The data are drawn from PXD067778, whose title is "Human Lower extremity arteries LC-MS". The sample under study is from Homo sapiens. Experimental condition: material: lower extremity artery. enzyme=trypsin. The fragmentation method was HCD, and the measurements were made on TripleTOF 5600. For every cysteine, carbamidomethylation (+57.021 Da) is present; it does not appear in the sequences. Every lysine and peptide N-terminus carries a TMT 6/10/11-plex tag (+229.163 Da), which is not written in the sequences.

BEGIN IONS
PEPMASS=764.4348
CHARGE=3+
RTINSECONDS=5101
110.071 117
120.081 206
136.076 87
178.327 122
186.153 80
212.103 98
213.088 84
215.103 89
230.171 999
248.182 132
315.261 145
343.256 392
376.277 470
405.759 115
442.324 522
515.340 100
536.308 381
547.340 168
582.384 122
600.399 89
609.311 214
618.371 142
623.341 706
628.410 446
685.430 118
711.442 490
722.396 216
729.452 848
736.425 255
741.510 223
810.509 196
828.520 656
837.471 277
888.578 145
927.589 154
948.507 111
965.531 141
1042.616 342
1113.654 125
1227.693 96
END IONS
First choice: LVWTVVDANVQTLSCK, secure
Formula: C97[13C]8H173N23[15N]2O29S | Calculated mass: 2290.2761 Da | Precursor error: +2.8 ppm | Intensity explained: 75% | Backbone bonds with an ion: 15 of 15 | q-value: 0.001 | From protein: Titin (TTN, Q8WZ42) | Neutral mass: 2290.283 Da | Order taken from the database: none
Peak identities:
  230.171 cleaved tag
  729.452 b4
  623.341 y3
  828.520 b5
  442.324 b2
  711.442 b4-H2O
  376.277 y1
  628.410 b3
  343.256 b1
  536.308 y2
  1042.616 b7
  837.471 y5
  736.425 y4
  810.509 b5-H2O
  927.589 b6
  315.261 a1
  965.531 y6
  1113.654 b8
  948.507 y6-NH3
  1227.693 b9
  215.103 internal VD